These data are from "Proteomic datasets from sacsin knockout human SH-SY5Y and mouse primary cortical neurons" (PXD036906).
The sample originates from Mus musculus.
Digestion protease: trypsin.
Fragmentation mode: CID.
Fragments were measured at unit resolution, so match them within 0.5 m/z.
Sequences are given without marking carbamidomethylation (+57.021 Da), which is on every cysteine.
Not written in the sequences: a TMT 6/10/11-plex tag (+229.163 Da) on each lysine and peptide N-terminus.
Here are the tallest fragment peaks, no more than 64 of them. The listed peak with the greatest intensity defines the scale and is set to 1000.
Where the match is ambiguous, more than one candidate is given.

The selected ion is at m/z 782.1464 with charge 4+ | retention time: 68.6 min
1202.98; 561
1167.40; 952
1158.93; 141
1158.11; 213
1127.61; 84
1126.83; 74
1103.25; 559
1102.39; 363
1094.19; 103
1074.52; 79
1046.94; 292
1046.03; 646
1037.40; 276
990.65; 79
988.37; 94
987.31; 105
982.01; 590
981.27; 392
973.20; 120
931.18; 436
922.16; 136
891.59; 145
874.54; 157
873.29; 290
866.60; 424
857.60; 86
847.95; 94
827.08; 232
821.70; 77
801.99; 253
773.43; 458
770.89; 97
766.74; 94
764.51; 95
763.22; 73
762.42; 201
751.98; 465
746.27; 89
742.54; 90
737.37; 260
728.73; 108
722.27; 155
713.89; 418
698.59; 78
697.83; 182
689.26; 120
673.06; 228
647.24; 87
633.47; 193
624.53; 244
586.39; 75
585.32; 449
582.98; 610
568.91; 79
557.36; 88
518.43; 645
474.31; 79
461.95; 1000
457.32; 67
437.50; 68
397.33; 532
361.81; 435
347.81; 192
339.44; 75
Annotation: 647.24 (y5), 873.29 (y7 +PE), 437.50 (y7(2+)), 987.31 (y8 +N), 673.06 (y9(2+) +K), 737.37 (y10(2+) +E), 801.99 (y11(2+) +E), 866.60 (y12(2+) +E), 931.18 (y13(2+) +E), 981.27 (y14(2+) +T), 1046.03 (y15(2+) +E), 1102.39 (y16(2+) +L), 1167.40 (y17(2+) +E), 1202.98 (y18(2+) +A), 847.95 (y19(3+) +H), 457.32 (b2 +LN), 585.32 (b3 +Q), 722.27 (b4 +H), 361.81 (b4(2+)), 397.33 (b5(2+) +A), 461.95 (b6(2+) +E), 582.98 (b8(2+) +LE), 633.47 (b9(2+) +T), 762.42 (b11(2+) +EE), 827.08 (b12(2+) +E), 891.59 (b13(2+) +E), 713.89 (b14(3+) +K), 751.98 (b15(3+) +N), 857.60 (y12-H2O(2+)), 557.36 (a3), 518.43 (y4 or b7(2+)), 697.83 (b10(2+) or y15(3+)), 586.39 (b3 isotope)
First choice: LNQHAELETEEEEKNPEELTER
Estimated confidence: 0.99
Alternatives: none
Mods: only the fixed ones | Precursor mass error: -0.0 ppm | Share of listed intensity explained: 69% | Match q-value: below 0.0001 | Neutral mass: 3124.556 Da | Stretches of unproven order: L1-N2, P16-E17, E18-R22